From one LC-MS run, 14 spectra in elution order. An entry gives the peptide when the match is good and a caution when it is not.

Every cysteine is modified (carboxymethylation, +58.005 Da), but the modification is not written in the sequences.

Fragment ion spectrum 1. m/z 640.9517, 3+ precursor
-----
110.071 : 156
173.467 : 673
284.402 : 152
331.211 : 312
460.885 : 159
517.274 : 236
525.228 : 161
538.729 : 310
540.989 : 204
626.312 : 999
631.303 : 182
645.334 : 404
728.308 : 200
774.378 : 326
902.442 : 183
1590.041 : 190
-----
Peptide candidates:
#1 HVDHAAESDGGAEQADVGR - 90%
Molecular formula: C76H117N27O32
Mass error: -1.3 ppm
Taxon: Homo sapiens
Residues whose order the peaks leave open: H1-A6, E7-G10, A15-D16, V17-R19
Peak assignments: immonium H 110.071, y3 331.211, y5 517.274, b11++ 538.729, b6 631.303, y6 645.334, y7 774.378, y9 902.442

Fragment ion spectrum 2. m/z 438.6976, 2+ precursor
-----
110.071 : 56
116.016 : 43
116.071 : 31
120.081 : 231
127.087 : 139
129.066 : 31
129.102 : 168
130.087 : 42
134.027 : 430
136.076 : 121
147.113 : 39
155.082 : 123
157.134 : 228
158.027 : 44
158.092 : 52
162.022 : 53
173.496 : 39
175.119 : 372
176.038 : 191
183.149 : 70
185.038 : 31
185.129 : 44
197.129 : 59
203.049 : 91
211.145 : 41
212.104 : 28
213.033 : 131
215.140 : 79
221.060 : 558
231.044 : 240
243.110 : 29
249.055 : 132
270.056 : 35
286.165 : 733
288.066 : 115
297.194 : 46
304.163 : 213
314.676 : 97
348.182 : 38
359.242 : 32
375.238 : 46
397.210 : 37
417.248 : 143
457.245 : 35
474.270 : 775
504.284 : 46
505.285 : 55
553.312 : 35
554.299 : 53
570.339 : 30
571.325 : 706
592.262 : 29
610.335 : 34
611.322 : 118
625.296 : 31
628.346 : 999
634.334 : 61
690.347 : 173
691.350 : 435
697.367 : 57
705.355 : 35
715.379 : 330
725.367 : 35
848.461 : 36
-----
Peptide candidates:
#1 CSGPGLER - 99%
Molecular formula: C34H57N11O14S
Mass error: -0.1 ppm
Taxon: Homo sapiens
Residues whose order the peaks leave open: none
Peak assignments: internal-GP-CO 127.087, a1 134.027, internal-GP 155.082, y1-NH3 158.092, y1 175.119, internal-GPG 212.104, a2 221.060, b2-H2O 231.044, b2 249.055, y5++ 286.165, b3-H2O 288.066, y2 304.163, y6++ 314.676, internal-PGLE 397.210, y3 417.248, y4-NH3 457.245, y4 474.270, y5-H2O 553.312, y5-NH3 554.299, y5 571.325, y6-H2O 610.335, y6-NH3 611.322, y6 628.346, y7-H2O 697.367, y7 715.379

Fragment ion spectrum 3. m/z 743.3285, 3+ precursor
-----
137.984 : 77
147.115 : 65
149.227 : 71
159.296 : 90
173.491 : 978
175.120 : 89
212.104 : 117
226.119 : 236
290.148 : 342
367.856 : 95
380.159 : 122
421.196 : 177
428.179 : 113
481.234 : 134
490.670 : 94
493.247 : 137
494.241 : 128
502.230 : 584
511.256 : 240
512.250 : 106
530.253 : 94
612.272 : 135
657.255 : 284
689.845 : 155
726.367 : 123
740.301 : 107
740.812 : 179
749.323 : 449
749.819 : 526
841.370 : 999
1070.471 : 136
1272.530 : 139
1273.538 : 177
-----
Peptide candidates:
#1 GSTTSIPSPQSDGGDPNQPDDR - 90%
Molecular formula: C88H138N28O40
Mass error: +0.5 ppm
Taxon: Homo sapiens
Residues whose order the peaks leave open: G1-S8, P9-Q10, S11-D12, G13-D15, P16-Q18, P19-D20
Peak assignments: y1 175.120, internal-PN 212.104, internal-PQ 226.119, y2 290.148, y7++ 421.196, internal-PQSD 428.179, y4 502.230, y5-H2O 612.272, y14-H2O++ 740.301, y14-NH3++ 740.812, y14++ 749.323, y14++ iso1 749.819, y7 841.370, y10 1070.471, y12 1272.530, y12 iso1 1273.538

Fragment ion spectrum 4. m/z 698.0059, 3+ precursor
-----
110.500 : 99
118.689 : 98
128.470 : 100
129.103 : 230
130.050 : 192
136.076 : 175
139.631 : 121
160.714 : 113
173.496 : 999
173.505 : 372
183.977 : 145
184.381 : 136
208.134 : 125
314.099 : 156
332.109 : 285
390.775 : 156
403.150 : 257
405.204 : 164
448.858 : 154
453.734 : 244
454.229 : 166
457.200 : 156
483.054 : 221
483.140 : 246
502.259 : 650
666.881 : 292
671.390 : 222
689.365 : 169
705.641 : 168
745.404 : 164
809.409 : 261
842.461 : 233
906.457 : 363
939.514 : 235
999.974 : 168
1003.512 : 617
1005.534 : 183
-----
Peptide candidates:
#1 (ac)-SSDASQGVITTPPPPSM(ox)PHK - 90%
Molecular formula: C89H142N24O32S
Mass error: +0.8 ppm
Taxon: Homo sapiens
Residues whose order the peaks leave open: S2-D3, S5-T11, P14-K20
Peak assignments: y1-H2O 129.103, b1 130.050, b3-H2O 314.099, b3 332.109, b4 403.150, y7++ 405.204, y8++ 453.734, y9++ 502.259, y7-CH4SO 745.404, y7 809.409, y8-CH4SO 842.461, y8 906.457, y9-CH4SO 939.514, y9 1003.512

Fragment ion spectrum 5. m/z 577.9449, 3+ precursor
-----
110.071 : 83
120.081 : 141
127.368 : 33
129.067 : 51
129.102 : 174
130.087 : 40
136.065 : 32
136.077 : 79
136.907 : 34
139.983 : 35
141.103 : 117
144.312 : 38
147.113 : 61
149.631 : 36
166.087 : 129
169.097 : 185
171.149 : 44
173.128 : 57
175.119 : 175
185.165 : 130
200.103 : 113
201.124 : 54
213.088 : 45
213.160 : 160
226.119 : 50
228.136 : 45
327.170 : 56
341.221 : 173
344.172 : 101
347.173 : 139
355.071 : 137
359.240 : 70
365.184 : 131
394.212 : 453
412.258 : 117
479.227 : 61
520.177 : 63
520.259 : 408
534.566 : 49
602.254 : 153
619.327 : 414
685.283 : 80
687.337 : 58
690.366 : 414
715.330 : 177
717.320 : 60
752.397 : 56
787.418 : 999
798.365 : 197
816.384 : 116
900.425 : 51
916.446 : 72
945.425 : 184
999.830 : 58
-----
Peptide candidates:
#1 AGDKDDITEPAVCALR - 99%
Molecular formula: C71H118N20O28S
Mass error: -0.9 ppm
Taxon: Homo sapiens
Residues whose order the peaks leave open: A1-G2, D3-I7, A14-L15
Peak assignments: b2 129.067, internal-PA-CO 141.103, internal-PA 169.097, y1 175.119, y3 359.240, y7++ 394.212, y4 520.259, y5 619.327, a7 687.337, y6 690.366, b7 715.330, y7 787.418, b8-H2O 798.365, b8 816.384, b9 945.425

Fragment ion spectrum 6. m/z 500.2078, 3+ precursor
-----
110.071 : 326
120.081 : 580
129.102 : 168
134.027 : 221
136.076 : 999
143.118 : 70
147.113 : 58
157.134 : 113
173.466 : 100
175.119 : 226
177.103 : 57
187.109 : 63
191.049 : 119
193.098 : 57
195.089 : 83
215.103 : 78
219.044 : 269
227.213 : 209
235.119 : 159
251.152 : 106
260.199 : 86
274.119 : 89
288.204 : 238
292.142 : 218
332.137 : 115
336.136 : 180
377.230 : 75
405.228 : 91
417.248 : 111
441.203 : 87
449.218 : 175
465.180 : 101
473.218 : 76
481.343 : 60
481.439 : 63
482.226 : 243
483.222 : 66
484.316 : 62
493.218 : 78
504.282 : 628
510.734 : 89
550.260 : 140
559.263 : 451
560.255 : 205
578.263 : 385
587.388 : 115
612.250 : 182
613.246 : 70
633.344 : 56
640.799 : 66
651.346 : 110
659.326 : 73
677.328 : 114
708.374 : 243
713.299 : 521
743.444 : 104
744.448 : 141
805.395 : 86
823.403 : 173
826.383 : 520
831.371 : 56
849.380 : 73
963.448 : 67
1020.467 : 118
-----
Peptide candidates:
#1 CGYPGHLTFECR - 99%
Molecular formula: C64H91N17O21S2
Mass error: -0.1 ppm
Taxon: Homo sapiens
Residues whose order the peaks leave open: C1-G2
Peak assignments: immonium H 110.071, immonium F 120.081, a1 134.027, immonium Y 136.076, y1 175.119, a2 191.049, internal-GH 195.089, b2 219.044, internal-HL 251.152, internal-PGH 292.142, y2 336.136, internal-PGHL 405.228, y3 465.180, y7-H2O++ 473.218, y7++ 482.226, y8++ 510.734, y9-H2O++ 550.260, y9++ 559.263, y4 612.250, y10++ 640.799, y5 713.299, y6 826.383, y7 963.448, y8 1020.467

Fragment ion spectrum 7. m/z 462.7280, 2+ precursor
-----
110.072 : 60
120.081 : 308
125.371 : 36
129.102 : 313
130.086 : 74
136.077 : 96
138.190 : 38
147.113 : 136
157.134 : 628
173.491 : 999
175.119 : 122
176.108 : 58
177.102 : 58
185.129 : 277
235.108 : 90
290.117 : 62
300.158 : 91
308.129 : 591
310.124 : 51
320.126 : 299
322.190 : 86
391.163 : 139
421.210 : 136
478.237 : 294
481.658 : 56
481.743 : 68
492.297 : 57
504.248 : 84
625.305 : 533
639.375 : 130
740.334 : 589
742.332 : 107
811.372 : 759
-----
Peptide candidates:
#1 IADFGLCK - 99%
Molecular formula: C41H65N9O13S
Mass error: -0.9 ppm
Residues whose order the peaks leave open: none
Peak assignments: immonium F 120.081, y1-H2O 129.102, y1-NH3 130.086, y1 147.113, a2 157.134, b2 185.129, y2-H2O 290.117, b3 300.158, y2 308.129, internal-DFG 320.126, internal-ADFG 391.163, y3 421.210, y4 478.237, b5 504.248, y5 625.305, y6 740.334, y7 811.372

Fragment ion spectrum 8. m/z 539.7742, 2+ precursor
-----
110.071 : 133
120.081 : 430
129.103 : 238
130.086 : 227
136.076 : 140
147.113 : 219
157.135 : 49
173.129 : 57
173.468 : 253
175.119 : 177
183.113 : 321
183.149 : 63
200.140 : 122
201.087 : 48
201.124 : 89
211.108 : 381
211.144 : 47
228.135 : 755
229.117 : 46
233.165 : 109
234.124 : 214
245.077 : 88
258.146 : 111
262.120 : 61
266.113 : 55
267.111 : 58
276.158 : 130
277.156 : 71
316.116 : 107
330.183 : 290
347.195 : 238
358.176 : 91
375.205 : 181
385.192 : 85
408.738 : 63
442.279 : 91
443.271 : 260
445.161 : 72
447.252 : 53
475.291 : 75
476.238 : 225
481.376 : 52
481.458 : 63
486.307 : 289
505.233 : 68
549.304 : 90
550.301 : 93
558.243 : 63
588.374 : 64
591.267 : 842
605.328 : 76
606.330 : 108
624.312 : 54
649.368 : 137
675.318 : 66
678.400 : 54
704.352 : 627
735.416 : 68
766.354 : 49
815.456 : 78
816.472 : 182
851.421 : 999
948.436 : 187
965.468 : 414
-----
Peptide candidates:
#1 LNFLDEAEK - 99%
Molecular formula: C48H75N11O17
Mass error: -0.4 ppm
Taxon: Homo sapiens
Residues whose order the peaks leave open: none
Peak assignments: immonium F 120.081, y1-H2O 129.103, y1-NH3 130.086, y1 147.113, a2 200.140, internal-EA 201.087, b2-NH3 211.108, b2 228.135, internal-NF-CO 234.124, internal-DE 245.077, y2-H2O 258.146, internal-NF 262.120, y2 276.158, internal-DEA 316.116, y3 347.195, b3-NH3 358.176, b3 375.205, internal-DEAE 445.161, y4 476.238, internal-FLDE 505.233, y5 591.267, y6 704.352, y7 851.421, y8-NH3 948.436, y8 965.468

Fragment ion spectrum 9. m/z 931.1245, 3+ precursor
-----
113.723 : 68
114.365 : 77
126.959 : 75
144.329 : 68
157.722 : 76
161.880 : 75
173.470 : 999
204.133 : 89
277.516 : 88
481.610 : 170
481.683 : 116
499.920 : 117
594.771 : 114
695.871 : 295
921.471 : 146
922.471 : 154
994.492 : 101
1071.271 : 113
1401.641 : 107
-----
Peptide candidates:
#1 (ac)-AEPPSPVHCVAAAAPTATVSEKEPFGK - 60%
#2 anything else - 40%
Peak assignments: y2 204.133, b11++ 594.771, y13++ 695.871, y8 921.471, y8 iso1 922.471, b14 1401.641

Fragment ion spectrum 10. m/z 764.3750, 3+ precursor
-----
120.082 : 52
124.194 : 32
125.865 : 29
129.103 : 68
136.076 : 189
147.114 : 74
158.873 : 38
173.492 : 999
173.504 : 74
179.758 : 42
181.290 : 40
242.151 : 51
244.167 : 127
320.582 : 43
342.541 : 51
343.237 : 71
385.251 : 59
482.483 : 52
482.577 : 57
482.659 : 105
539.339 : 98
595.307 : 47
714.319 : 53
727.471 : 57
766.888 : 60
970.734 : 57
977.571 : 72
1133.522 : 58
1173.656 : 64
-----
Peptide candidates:
#1 KLDDSCSGSVTYSYSALIVPK - 90%
Molecular formula: C100H159N23O36S
Mass error: -0.3 ppm
Taxon: Homo sapiens
Residues whose order the peaks leave open: K1-Y12, S13-Y14, S15-I18
Peak assignments: y1-H2O 129.103, immonium Y 136.076, y1 147.114, y2 244.167, y3 343.237, y7 727.471, y9 977.571

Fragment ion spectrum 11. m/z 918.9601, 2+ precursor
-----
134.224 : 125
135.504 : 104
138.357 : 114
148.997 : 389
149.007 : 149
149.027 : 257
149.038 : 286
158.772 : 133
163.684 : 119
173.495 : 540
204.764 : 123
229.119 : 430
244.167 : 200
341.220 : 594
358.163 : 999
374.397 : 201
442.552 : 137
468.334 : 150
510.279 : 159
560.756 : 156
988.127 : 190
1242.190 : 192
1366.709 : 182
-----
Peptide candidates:
#1 LDEIPDDEDLDLIPPK - 90%
Molecular formula: C81H129N17O31
Mass error: +0.9 ppm
Residues whose order the peaks leave open: L1-D2, I4-I13, P15-K16
Peak assignments: b2 229.119, y2 244.167, y3 341.220, b3 358.163

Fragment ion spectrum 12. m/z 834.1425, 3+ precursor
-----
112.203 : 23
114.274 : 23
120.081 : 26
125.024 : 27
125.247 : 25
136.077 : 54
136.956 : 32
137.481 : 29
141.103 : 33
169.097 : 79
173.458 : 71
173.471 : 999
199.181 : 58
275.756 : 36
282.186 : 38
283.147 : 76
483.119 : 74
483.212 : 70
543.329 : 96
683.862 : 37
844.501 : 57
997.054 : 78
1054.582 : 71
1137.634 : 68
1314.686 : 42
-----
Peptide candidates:
#1 LLPALTVLDIHDNQLTSLPSAIR - 60%
#2 anything else - 40%
Peak assignments: a2 199.181, y5 543.329, y8 844.501, y18++ 997.054, y21++ 1137.634, y12 1314.686

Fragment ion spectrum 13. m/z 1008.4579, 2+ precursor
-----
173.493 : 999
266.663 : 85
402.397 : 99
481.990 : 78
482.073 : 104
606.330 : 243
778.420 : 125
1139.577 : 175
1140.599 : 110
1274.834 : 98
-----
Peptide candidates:
#1 GADCCVLVFDVTAPNTFK - 60%
#2 anything else - 40%
Peak assignments: y5 606.330, y7 778.420, y10 1139.577

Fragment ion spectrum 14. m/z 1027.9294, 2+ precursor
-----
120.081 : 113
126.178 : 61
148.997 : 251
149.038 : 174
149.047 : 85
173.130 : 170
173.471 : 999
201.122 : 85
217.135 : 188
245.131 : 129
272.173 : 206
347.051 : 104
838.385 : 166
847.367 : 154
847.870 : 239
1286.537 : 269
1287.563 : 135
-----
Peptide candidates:
#1 SLCPFYGEDFYCEIPR - 90%
Molecular formula: C93H127N19O30S2
Mass error: +0.2 ppm
Taxon: Homo sapiens
Residues whose order the peaks leave open: S1-L2, P4-Y6, G7-F10, Y11-I14, P15-R16
Peak assignments: immonium F 120.081, a2 173.130, b2 201.122, y2 272.173, y6 838.385, y13++ 847.367, y13++ iso1 847.870, y10 1286.537

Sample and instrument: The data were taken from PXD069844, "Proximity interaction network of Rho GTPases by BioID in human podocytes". Organism of origin: Homo sapiens. BioID proximity labelling in immortalized human podocytes with BirA-tagged RhoA, Rac1 and Cdc42 baits. Baits cover wild-type, nucleotide-free and constitutively active forms to map interactors of each nucleotide state. The sample: material: immortalized podocytes, streptavidin pulldown; treatment: BioID bait Rac1; genotype: wild type. The peptides result from digestion with trypsin. Data acquired on Orbitrap Fusion.